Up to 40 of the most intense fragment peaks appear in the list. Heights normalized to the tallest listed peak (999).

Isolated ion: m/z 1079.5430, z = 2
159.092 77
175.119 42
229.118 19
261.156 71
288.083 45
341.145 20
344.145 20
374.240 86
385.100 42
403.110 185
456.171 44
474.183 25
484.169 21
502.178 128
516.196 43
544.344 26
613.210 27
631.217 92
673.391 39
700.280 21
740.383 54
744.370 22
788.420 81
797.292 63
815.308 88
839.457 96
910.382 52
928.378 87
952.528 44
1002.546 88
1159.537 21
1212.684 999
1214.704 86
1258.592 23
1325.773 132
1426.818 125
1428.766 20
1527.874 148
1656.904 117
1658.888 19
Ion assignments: y3 = 261.156; y4 = 374.240; y6 = 544.344; y7 = 673.391; y8 = 788.420; y10 = 1002.546; y12 = 1212.684; y13 = 1325.773; y14 = 1426.818; y15 = 1527.874; y16 = 1656.904; b3 = 288.083; b4 = 403.110; b5 = 502.178; b6 = 631.217; b4-H2O = 385.100; b5-H2O = 484.169; b6-H2O = 613.210; b8-H2O = 815.308; b9-H2O = 928.378; a5 = 474.183; int VE = 229.118; int DVE = 344.145
Suggested sequence: DGN(+0.98)DVETTLPITIDEAVLGGK
Certainty: 95%
Modified residues: deamidation on N3
Formula: C92H152N22O37
Mass error: +1.2 ppm
Cleavages seen: 13 of 20
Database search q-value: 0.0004
Order not fixed by the main ion series: D1-N3, P10-I11, T12-I13, A16-V17, G19-K21

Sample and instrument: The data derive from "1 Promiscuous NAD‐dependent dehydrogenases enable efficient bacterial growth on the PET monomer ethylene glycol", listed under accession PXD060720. The specimen is from Paracoccus denitrificans SD1. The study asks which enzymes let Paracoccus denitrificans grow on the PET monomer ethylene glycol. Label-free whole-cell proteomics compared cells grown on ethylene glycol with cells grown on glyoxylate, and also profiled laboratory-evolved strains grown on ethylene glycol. The sample: material: cells. Digestion protease: trypsin. Fragment spectra were generated by HCD and measured on Orbitrap Exploris 480.